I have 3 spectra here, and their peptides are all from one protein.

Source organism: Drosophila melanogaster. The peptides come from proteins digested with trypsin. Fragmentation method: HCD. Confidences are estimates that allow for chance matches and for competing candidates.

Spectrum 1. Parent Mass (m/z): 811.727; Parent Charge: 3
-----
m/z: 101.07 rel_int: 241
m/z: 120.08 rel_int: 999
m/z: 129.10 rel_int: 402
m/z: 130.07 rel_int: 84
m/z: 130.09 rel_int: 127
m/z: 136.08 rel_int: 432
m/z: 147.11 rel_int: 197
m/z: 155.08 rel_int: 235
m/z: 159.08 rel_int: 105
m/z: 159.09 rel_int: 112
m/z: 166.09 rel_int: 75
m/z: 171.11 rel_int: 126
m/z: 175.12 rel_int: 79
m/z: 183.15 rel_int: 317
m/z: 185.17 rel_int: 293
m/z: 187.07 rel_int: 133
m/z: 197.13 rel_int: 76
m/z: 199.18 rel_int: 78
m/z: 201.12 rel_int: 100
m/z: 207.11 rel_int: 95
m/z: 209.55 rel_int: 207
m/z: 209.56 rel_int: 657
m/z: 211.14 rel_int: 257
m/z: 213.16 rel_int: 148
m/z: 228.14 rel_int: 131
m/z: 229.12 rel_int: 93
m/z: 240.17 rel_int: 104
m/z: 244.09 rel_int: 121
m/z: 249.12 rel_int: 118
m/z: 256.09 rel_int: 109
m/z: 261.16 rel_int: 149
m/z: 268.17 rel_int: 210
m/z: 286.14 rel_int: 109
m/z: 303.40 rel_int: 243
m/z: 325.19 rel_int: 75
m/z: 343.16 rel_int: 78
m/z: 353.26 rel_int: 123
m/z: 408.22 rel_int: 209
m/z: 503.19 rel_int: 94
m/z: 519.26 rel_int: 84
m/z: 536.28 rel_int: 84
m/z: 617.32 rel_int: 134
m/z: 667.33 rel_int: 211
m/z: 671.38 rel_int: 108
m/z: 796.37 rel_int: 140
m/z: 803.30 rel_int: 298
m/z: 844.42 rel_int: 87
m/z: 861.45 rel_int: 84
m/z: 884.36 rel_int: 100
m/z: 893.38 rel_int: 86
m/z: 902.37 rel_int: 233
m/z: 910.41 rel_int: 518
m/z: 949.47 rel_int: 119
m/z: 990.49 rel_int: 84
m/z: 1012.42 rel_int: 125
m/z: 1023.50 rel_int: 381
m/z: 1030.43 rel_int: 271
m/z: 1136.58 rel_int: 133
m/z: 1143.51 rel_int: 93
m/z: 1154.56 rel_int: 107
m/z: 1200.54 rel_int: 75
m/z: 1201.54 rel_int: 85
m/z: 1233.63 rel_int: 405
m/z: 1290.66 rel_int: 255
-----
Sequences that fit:
1. IGDGQGC[Carbamidomethyl]DVQIGPLINEMQFNK (99%)
What each peak is:
mz,ion
101.07,immonium Q
120.08,immonium F
129.10,y1-H2O
130.09,y1-NH3
147.11,y1
155.08,internal GP
171.11,b2
183.15,internal PL-CO
211.14,internal PL
228.14,internal VQ
244.09,internal NE
261.16,y2
268.17,internal IGP
286.14,b3
343.16,b4
408.22,y3
503.19,internal C[Carbamidomethyl]DVQ
519.26,y4-NH3
536.28,y4
617.32,y10++
667.33,y5
796.37,y6
803.30,b8
884.36,b9-H2O
893.38,y7-NH3
902.37,b9
910.41,y7
1012.42,b10-H2O
1023.50,y8
1030.43,b10
1136.58,y9
1143.51,b11
1200.54,b12
1201.54,b12 isotope
1233.63,y10
1290.66,y11

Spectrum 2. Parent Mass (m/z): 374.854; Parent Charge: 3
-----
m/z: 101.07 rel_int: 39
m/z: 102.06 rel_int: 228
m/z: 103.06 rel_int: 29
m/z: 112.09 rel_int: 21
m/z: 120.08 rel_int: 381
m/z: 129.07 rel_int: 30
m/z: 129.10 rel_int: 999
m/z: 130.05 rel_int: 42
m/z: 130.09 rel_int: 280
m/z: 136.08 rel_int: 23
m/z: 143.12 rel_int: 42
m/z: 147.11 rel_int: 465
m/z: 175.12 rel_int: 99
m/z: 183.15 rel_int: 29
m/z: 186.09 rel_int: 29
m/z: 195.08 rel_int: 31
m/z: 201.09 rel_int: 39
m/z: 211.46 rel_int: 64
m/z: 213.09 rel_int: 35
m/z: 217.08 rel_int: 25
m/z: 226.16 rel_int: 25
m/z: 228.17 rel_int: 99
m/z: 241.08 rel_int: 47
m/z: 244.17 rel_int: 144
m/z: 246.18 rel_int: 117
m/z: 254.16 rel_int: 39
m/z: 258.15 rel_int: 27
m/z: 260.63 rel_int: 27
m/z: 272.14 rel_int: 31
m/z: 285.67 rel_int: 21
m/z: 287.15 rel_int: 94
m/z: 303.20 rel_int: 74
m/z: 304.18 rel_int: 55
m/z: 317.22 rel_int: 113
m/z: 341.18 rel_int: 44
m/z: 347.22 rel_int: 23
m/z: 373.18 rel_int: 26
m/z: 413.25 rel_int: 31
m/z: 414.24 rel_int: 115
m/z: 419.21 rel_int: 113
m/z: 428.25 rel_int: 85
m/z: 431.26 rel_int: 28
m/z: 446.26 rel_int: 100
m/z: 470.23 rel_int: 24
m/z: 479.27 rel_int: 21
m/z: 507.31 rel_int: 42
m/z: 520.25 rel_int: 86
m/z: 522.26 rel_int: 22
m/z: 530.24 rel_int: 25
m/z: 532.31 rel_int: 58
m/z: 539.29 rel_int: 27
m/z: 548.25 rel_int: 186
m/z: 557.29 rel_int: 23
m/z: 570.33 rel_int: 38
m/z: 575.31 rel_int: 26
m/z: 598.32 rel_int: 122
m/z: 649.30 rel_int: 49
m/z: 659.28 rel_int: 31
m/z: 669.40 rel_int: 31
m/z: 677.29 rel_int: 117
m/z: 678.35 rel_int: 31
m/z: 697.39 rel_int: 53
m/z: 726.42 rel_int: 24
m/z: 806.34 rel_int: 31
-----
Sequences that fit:
1. FRDEEEAVK (99%)
What each peak is:
mz,ion
102.06,immonium E
112.09,immonium R-NH3
120.08,immonium F
129.10,y1-H2O
130.09,y1-NH3
147.11,y1
201.09,internal EA
228.17,y2-H2O
246.18,y2
272.14,internal RD
287.15,b2-NH3
304.18,b2
317.22,y3
419.21,b3
428.25,y4-H2O
446.26,y4
520.25,a4
530.24,b4-H2O
548.25,b4
557.29,y5-H2O
575.31,y5
649.30,a5
659.28,b5-H2O
677.29,b5
806.34,b6

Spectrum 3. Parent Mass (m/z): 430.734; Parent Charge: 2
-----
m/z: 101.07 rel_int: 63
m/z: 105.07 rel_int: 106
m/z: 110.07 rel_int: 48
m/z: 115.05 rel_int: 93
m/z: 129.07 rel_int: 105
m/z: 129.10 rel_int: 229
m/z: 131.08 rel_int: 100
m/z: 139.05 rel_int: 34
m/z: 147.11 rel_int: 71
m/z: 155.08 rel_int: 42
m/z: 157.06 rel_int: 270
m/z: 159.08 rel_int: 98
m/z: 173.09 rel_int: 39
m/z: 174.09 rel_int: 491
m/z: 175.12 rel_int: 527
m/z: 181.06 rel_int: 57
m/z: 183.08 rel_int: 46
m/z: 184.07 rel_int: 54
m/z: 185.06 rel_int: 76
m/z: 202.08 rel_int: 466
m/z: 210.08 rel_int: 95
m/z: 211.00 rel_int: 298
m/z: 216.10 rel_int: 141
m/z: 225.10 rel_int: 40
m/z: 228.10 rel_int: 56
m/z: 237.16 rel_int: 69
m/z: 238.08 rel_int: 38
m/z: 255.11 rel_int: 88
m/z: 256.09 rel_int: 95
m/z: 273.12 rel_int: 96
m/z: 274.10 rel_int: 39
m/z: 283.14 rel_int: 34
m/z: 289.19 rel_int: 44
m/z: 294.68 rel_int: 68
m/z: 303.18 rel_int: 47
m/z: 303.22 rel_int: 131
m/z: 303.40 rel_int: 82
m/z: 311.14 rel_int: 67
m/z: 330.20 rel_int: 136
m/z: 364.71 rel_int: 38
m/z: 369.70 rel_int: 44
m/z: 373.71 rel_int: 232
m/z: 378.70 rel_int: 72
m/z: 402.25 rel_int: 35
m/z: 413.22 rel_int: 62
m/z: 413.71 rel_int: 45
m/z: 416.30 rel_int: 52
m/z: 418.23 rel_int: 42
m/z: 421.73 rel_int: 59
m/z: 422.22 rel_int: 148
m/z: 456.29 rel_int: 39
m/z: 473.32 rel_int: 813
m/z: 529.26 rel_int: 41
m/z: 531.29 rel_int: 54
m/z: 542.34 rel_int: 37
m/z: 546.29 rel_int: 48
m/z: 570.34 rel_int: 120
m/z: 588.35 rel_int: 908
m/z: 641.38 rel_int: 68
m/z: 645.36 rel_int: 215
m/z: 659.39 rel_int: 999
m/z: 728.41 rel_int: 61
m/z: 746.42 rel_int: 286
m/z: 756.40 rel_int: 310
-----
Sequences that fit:
1. NSADGIKR (99%)
What each peak is:
mz,ion
131.08,internal SA-CO
159.08,internal SA
174.09,a2
175.12,y1
184.07,b2-H2O
185.06,b2-NH3
202.08,b2
237.16,y4++
255.11,b3-H2O
256.09,b3-NH3
273.12,b3
274.10,internal SAD
294.68,y5++
303.22,y2
330.20,y6++
364.71,y7-H2O++
373.71,y7++
416.30,y3
421.73,precursor-H2O++
422.22,precursor-NH3++
456.29,y4-NH3
473.32,y4
570.34,y5-H2O
588.35,y5
641.38,y6-H2O
659.39,y6
728.41,y7-H2O
746.42,y7

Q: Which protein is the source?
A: Succinate-semialdehyde dehydrogenase (Ssadh, Q9VBP6).

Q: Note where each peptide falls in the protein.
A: NSADGIKR (266-273), IGDGQGCDVQIGPLINEMQFNK (340-361), FRDEEEAVK (420-428).

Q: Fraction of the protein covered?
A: Together they cover 39 out of 509 residues (8%).